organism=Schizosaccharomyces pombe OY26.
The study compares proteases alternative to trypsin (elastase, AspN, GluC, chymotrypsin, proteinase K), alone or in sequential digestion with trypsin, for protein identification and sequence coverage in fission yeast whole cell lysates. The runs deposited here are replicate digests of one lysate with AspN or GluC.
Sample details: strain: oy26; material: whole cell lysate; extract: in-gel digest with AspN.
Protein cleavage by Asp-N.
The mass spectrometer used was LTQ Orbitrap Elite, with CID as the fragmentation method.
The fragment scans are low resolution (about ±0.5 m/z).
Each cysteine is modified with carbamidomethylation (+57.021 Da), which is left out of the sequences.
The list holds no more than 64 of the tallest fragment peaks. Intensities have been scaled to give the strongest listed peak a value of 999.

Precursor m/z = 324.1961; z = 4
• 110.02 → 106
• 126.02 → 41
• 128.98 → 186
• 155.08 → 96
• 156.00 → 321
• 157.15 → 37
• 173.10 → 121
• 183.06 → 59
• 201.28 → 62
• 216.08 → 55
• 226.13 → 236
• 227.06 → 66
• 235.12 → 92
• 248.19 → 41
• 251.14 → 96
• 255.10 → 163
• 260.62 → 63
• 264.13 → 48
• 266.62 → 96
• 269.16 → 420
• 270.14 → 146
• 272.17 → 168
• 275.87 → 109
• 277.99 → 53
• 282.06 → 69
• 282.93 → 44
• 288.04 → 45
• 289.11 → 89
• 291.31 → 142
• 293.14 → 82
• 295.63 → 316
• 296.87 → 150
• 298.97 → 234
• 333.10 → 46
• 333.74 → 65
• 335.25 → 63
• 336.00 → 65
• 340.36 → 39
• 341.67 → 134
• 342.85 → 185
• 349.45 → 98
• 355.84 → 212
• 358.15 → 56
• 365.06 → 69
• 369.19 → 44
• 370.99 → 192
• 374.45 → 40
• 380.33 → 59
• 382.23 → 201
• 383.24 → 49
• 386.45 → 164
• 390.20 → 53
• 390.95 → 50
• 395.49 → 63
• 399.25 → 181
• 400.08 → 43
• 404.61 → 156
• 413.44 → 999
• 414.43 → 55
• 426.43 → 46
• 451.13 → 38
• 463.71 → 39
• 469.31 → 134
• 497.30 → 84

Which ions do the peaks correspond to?
156.00 y1 +H; 269.16 y2 +L; 382.23 y3 +L; 469.31 y4 +S; 399.25 y7++ +LSK; 272.17 b2 +DR; 369.19 b3 +P; 497.30 b4 +K; 349.45 b6++ +LS; 413.44 b7++ +K; 251.14 y2-H2O; 255.10 b2-NH3; 342.85 y6++ or b9+++; 110.02 imm H; 383.24 y3 isotope

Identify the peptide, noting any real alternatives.
1) DRPKLSKSLLH - 0.99

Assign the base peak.
The identity of the m/z 413.44 peak is b7++: the first 7 residues (DRPKLSK), charge 2+.

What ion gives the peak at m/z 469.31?
The annotation at m/z 469.31 is y4, which stands for the last 4 residues (SLLH), charge 1+.

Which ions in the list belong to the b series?
b2, b3, b4, b6 and b7.